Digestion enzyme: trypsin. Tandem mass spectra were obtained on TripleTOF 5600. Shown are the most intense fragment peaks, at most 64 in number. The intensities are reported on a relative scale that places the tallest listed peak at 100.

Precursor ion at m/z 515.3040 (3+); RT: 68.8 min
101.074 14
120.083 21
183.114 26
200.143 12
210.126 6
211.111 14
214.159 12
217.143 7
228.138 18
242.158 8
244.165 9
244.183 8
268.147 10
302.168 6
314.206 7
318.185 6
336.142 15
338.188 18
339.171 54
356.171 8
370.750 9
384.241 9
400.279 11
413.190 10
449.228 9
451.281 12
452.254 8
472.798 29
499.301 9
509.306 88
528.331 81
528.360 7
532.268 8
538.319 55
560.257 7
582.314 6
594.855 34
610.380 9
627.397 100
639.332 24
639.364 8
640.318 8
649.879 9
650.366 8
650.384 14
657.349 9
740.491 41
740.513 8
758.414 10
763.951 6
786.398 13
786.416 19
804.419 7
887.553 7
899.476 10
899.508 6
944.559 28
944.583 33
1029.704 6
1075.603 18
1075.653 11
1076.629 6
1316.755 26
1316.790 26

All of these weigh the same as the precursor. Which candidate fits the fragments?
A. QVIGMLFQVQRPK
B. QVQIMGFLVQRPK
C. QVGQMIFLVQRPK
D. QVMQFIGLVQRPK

Candidate B. Compare the matched b and y ions: 6 for A, 13 for B, 10 for C and 8 for D.

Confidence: very strong
Peak labels:
mz,ion
101.074,a1
120.083,imm F
200.143,a2
210.126,b2-H2O
211.111,b2-NH3
228.138,b2
244.165,y2
314.206,y5²⁺
318.185,internal GFL
336.142,internal MGF
338.188,b3-H2O
339.171,b3-NH3
370.750,y6²⁺
384.241,internal VQR
449.228,internal IMGF
452.254,b4-NH3
472.798,y8²⁺
509.306,precursor-H2O³⁺
528.331,y4
538.319,y9²⁺
582.314,b5-H2O
594.855,y10²⁺
610.380,y5-NH3
627.397,y5
639.332,b6-H2O
640.318,b6-NH3
650.366,y11-NH3²⁺
657.349,b6
740.491,y6
786.398,b7-H2O
804.419,b7
887.553,y7
899.476,b8-H2O
944.559,y8
1075.603,y9
1316.755,y11